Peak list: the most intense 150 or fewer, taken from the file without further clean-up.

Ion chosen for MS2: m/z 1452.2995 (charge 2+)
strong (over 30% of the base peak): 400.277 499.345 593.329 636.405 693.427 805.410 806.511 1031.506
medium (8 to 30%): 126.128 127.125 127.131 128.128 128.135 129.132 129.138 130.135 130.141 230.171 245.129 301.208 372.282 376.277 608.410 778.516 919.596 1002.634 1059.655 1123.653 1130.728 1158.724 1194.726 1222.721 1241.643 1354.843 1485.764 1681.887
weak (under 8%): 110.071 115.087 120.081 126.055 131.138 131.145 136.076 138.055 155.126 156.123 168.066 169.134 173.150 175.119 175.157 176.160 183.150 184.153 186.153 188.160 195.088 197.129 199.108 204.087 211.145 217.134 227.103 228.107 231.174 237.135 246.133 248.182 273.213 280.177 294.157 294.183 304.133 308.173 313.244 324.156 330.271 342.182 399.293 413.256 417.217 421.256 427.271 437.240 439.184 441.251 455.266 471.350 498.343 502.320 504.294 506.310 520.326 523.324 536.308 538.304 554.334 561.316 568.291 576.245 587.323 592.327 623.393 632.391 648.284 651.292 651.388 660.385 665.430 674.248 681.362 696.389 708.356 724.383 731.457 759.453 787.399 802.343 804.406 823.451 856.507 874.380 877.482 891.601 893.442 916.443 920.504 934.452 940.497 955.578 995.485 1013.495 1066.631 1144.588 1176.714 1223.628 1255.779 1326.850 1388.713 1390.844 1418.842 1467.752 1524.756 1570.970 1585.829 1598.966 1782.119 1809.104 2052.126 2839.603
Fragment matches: y1+ (376.277), y2+ (536.308), y3+ (593.329), y4+ (708.356), y5+ (805.410), y6+ (934.452), y7+ (1031.506), y8+ (1144.588), y9+ (1241.643), y10+ (1388.713), y11+ (1485.764), y13+ (1681.887), b1+ (301.208), b2+ (400.277), b3+ (499.345), b4+ (636.405), b5+ (693.427), b6+ (806.511), b7+ (919.596), b8+ (1066.631), b9+ (1123.653), b10+ (1222.721), b11++ (660.385), b12+ (1418.842), y5-H2O+ (787.399), y6-H2O+ (916.443), y7-H2O+ (1013.495), y9-H2O+ (1223.628), y11-H2O+ (1467.752), b8-CH4SO+ (1002.634), b9-CH4SO+ (1059.655), b10-CH4SO+ (1158.724), b11-CH4SO+ (1255.779), b11-H2O++ (651.388), b12-CH4SO+ (1354.843), b14-CH4SO+ (1598.966), b16-CH4SO+ (1809.104), a1+ (273.213), a2+ (372.282), a3+ (471.350), a4+ (608.410), a5+ (665.430), a6+ (778.516), a7+ (891.601), a10+ (1194.726), a12+ (1390.844), internal VP-CO (169.134), internal PI-CO (183.150), internal HG (195.088), internal VP (197.129), internal PE-CO (199.108), internal PI (211.145), internal PF-CO (217.134), internal PE (227.103), internal VH (237.135), internal PF (245.129), internal VHG (294.157), internal PVP (294.183), internal M[+15.9949]GV (304.133), internal HGI (308.173), internal PEP (324.156), internal PFP (342.182), internal LM[+15.9949]GV (417.217), internal HGIL (421.256), internal PIPE (437.240), internal PEPD (439.184), internal PVPF (441.251), internal PFPI (455.266), internal PVPFP (538.304), internal PFPIPE (681.362), imm H (110.071), imm F (120.081), whole tag (230.171), tag reporter (126.128), tag reporter (127.125), tag reporter (127.131), tag reporter (128.128), tag reporter (128.135), tag reporter (129.132), tag reporter (129.138), tag reporter (130.135), tag reporter (130.141), tag reporter (131.138), tag reporter (131.145), internal PI-CO isotope (184.153), internal PE isotope (228.107), whole tag isotope (231.174), internal PF isotope (246.133)
Putative peptide: [+229.1629]-AVVHGILM[+15.9949]GVPVPFPIPEPDGC[+57.0215]K[+229.1629] (99%)
Modified residues: a TMT 6/10/11-plex tag on the N-terminus, oxidation on M8, carbamidomethylation on C22 and a TMT 6/10/11-plex tag on K23
Formula: C128[13C]8H217N29[15N]2O34S2
Precursor error: -0.4 ppm
Matched intensity: 91%
Bonds covered: 22 of 22
Precursor neutral mass: 2902.584 Da
Residues whose order the peaks leave open: none

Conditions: Source organism: Homo sapiens. The sample: strain: iPSC line with NKX2-1 GFP and SFTPC tdTomato reporters; material: iPSC-derived alveolar epithelial type 2 cells; genotype: doxycycline-inducible KRAS G12D in AAVS1; extract: whole proteome; tmt mix: doxycycline vs vehicle. Peptides were generated by digestion with trypsin. Note that the instrument was Q Exactive HF-X. Fragment m/z values are singly charged equivalents where a charge could be assigned, and as recorded otherwise.